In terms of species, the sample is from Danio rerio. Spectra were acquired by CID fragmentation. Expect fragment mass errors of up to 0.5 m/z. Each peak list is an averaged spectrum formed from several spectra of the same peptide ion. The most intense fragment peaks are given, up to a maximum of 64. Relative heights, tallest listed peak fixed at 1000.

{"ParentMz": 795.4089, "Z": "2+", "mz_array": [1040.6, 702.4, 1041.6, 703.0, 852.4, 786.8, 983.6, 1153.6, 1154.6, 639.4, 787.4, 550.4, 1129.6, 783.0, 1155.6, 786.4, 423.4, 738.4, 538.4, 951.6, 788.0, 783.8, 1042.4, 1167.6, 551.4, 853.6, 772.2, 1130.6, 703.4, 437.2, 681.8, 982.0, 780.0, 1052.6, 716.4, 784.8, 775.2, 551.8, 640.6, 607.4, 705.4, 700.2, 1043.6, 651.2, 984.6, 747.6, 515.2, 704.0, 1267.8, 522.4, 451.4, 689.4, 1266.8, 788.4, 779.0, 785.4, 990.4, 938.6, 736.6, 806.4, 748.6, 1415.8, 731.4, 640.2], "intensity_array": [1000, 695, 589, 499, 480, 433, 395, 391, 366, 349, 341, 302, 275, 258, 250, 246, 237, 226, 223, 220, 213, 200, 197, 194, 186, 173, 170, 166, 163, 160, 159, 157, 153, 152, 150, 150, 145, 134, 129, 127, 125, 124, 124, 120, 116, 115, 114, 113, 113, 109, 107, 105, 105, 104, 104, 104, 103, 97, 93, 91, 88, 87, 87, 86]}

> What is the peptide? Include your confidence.
#1 VSHLLGMNVTDFTR (99%)

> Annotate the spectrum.
y3 at 423.4; b4 at 437.2; a5 at 522.4; y4 at 538.4; b5 at 550.4; b6 at 607.4; y5 at 639.4; y12²⁺ at 702.4; y6 or b7 at 738.4; parent-H2O²⁺ at 786.8; y7 at 852.4; y7 M+1 at 853.6; b9 at 951.6; y8 at 983.6; y8 M+1 at 984.6; y9 at 1040.6; y9 M+1 at 1041.6; b10 at 1052.6; y10 at 1153.6; b11 at 1167.6; y11 at 1266.8; b13 at 1415.8

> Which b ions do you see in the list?
b4, b5, b6, b9, b10, b11 and b13.